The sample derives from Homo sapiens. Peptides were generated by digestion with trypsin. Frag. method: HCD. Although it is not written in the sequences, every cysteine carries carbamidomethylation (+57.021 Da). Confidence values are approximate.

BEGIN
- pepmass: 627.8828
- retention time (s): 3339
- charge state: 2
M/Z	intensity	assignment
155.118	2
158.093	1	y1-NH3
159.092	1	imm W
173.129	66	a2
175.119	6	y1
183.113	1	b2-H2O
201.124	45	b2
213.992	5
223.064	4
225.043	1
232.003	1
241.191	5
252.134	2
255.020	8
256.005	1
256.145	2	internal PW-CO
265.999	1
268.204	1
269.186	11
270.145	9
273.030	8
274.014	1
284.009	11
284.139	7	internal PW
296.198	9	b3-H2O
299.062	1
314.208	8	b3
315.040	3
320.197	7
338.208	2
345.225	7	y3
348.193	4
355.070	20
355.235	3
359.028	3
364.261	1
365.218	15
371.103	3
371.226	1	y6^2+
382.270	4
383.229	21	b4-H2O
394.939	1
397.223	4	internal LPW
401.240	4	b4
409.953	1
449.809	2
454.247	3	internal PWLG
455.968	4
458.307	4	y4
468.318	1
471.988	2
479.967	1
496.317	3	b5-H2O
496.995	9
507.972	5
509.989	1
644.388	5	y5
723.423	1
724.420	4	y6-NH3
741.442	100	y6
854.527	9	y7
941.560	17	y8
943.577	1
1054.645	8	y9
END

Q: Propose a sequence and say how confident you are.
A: SLLSLPWLGLR - 99%

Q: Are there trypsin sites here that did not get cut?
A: None present.